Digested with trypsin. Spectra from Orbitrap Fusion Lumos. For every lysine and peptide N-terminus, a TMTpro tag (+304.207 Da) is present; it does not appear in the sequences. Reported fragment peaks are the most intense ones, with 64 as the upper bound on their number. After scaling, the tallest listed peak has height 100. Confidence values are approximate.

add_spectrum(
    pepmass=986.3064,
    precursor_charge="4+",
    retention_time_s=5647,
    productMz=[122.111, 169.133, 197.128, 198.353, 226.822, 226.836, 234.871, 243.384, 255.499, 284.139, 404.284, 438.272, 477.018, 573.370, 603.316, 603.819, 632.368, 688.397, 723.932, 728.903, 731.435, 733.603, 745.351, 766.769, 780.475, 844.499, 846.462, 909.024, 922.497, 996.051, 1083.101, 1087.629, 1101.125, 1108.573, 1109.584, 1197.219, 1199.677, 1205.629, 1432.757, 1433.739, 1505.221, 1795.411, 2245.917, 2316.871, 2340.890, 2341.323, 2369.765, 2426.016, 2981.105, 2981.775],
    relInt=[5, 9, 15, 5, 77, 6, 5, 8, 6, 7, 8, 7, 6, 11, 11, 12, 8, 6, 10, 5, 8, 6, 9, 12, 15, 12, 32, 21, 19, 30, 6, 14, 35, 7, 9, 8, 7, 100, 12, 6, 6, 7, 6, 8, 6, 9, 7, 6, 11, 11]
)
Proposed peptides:
  VNNVDPAKLQESSPLPVLGAVPWSFDLIATR (99%)
Modifications: only the fixed ones; Elemental formula: C168[13C]14H291N41[15N]4O51; Matched intensity: 60%; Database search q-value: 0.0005
Ion assignments: y5 = 573.370, y6 +D = 688.397, y8 +SF = 922.497, y9 +W = 1108.573, y10 +P = 1205.629, y10 2+ = 603.316, y13 +GAV = 1432.757, b1 +V = 404.284, b3 +NN = 632.368, b4 +V = 731.435, b5 +D = 846.462, b8 2+ +PAK = 723.932, b9 2+ +L = 780.475, b10 2+ +Q = 844.499, b11 2+ +E = 909.024, b13 2+ +SS = 996.051, b15 2+ +PL = 1101.125, internal-PV-CO = 169.133, internal-PV = 197.128, internal-PW = 284.139, internal-PVLGA = 438.272, y10 2+ iso1 = 603.819, y9 iso1 = 1109.584